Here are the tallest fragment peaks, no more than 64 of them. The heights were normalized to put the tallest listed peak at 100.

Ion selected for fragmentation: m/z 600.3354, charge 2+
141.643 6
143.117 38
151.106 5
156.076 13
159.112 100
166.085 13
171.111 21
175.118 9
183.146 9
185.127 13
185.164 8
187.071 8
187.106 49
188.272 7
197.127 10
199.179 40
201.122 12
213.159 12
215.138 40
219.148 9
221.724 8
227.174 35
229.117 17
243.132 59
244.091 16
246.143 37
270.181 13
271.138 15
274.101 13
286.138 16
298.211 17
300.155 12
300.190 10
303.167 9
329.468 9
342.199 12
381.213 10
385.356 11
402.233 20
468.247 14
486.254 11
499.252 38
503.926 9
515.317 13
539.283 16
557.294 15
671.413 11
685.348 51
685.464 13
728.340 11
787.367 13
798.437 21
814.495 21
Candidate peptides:
1) SVLDAAQIVGLN (prob. 99%)
PTMs: none | Formula: C52H90N14O18 | Calculated mass: 1198.6558 Da | Precursor mass error: +0.4 ppm | Share of listed intensity explained: 43% | Bonds covered: 8 of 11 | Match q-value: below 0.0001 | Protein match: Heat shock protein 105 kDa (HSPH1, Q92598) | Position in protein: 155-166 | Species: Homo sapiens
Matched peaks:
m/z 159.112: a2
m/z 187.106: b2
m/z 229.117: y2-NH3
m/z 246.143: y2
m/z 270.181: internal IVG
m/z 271.138: internal AAQ
m/z 286.138: y3-NH3
m/z 300.155: internal LDA
m/z 300.190: b3
m/z 303.167: y3
m/z 402.233: y4
m/z 468.247: b5-H2O
m/z 486.254: b5
m/z 515.317: y5
m/z 539.283: b6-H2O
m/z 557.294: b6
m/z 685.348: b7
m/z 798.437: b8

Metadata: The sample was taken from Homo sapiens. Experimental condition: strain: HCT116; material: cells; treatment: doxorubicin and biotin; dose: doxorubicin 1 µM; biotin 50 µM; time: 24 h; medium: McCoy's 5A with dialyzed FBS; extract: streptavidin enrichment of biotinylated proteins. Digestion was done with trypsin. Instrument: Q Exactive. Fragment peaks have been charge-reduced to 1+ wherever their charge could be determined.